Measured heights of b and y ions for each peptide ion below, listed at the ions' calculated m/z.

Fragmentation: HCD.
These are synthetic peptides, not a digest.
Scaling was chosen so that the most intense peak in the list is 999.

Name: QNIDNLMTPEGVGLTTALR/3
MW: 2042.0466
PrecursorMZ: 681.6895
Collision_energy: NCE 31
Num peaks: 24
175.119 419 y1
243.109 102 b2
288.203 101 y2
337.713 5 y6++
356.193 190 b3
359.240 54 y3
366.224 61 y7++
460.288 104 y4
471.220 63 b4
557.317 238 y11++
561.336 409 y5
585.263 149 b5
607.841 66 y12++
674.420 232 y6
698.347 232 b6
731.441 999 y7
829.387 32 b7
830.509 150 y8
887.531 399 y9
930.435 96 b8
1016.573 153 y10
1027.488 11 b9
1113.626 459 y11
1214.674 37 y12

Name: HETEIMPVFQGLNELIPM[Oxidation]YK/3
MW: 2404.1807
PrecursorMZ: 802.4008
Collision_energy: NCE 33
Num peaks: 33
147.113 51 y1
267.109 154 b2
310.176 108 y2
368.156 21 b3
371.165 24 b6++
419.692 48 b7++
457.212 55 y3
469.226 21 b8++
497.199 99 b4
542.760 17 b9++
554.264 999 y4
610.283 311 b5
635.300 88 b11++
667.348 111 y5
741.324 594 b6
780.432 63 y6
784.413 7 y13++
813.385 70 b14++
838.376 21 b7
909.475 65 y7
937.445 285 b8
1023.518 69 y8
1084.513 108 b9
1136.602 18 y9
1193.623 62 y10
1212.572 50 b10
1269.593 62 b11
1321.682 16 y11
1382.677 29 b12
1468.750 8 y12
1496.720 9 b13
1625.763 22 b14
1738.847 7 b15

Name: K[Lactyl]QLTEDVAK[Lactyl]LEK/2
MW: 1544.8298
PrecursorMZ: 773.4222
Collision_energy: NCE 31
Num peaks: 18
147.113 173 y1
276.155 109 y2
329.182 999 b2
389.239 143 y3
442.266 291 b3
552.793 11 y9++
589.356 111 y4
609.335 15 y10++
660.393 143 y5
759.461 137 y6
787.383 13 b6
874.488 134 y7
957.489 8 b8
1003.531 143 y8
1104.578 411 y9
1157.605 10 b9
1217.662 506 y10
1345.721 103 y11

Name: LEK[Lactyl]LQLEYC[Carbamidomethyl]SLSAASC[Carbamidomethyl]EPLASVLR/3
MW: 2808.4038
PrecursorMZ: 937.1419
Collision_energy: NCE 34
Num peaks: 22
175.119 303 y1
243.134 109 b2
273.174 17 y5++
288.203 132 y2
378.242 61 y7++
387.271 62 y3
399.242 18 b6++
443.250 415 b3
463.763 53 b7++
474.303 192 y4
545.295 41 b8++
545.341 141 y5
556.334 119 b4
658.425 64 y6
684.393 203 b5
755.477 999 y7
797.477 188 b6
884.520 279 y8
926.519 266 b7
1044.551 70 y9
1089.583 100 b8
1127.546 28 y20++

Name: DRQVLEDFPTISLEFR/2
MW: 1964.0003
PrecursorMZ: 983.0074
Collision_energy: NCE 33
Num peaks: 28
175.119 373 y1
272.135 191 b2
322.187 490 y2
400.194 33 b3
451.230 54 y3
499.262 42 b4
502.246 29 b8++
564.314 36 y4
612.346 55 b5
651.346 66 y5
741.389 298 b6
856.416 999 b7
865.478 43 y7
925.494 652 y15++
962.531 241 y8
1003.484 187 b8
1109.599 885 y9
1201.585 75 b10
1224.626 207 y10
1314.669 39 b11
1353.668 131 y11
1401.701 46 b12
1466.753 185 y12
1514.785 25 b13
1565.821 38 y13
1643.828 163 b14
1693.880 79 y14
1790.896 44 b15

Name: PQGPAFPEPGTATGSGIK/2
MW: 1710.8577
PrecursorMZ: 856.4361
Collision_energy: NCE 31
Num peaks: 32
147.113 317 y1
226.119 923 b2
260.197 119 y2
283.140 398 b3
317.218 18 y3
380.193 3 b4
396.217 121 y9++
404.250 8 y4
451.230 172 b5
557.791 72 y12++
562.320 113 y6
598.298 579 b6
631.325 124 y13++
633.357 14 y7
695.351 154 b7
715.370 62 y15++
734.404 11 y8
743.880 34 y16++
791.426 82 y9
807.910 31 y17++
824.394 103 b8
888.479 560 y10
1017.521 106 y11
1079.516 6 b11
1114.574 999 y12
1251.600 8 b13
1261.642 250 y13
1332.679 27 y14
1395.654 46 b15
1429.732 121 y15
1452.675 13 b16
1486.754 114 y16

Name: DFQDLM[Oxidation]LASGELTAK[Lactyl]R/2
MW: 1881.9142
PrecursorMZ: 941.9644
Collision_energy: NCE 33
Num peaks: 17
175.119 448 y1
263.103 179 b2
375.235 142 y2
391.161 138 b3
446.272 111 y3
506.188 304 b4
547.320 203 y4
619.272 141 b5
660.404 213 y5
766.308 95 b6
846.468 387 y7
879.392 67 b7
933.500 942 y8
1004.537 999 y9
1117.621 566 y10
1264.657 281 y11
1377.741 90 y12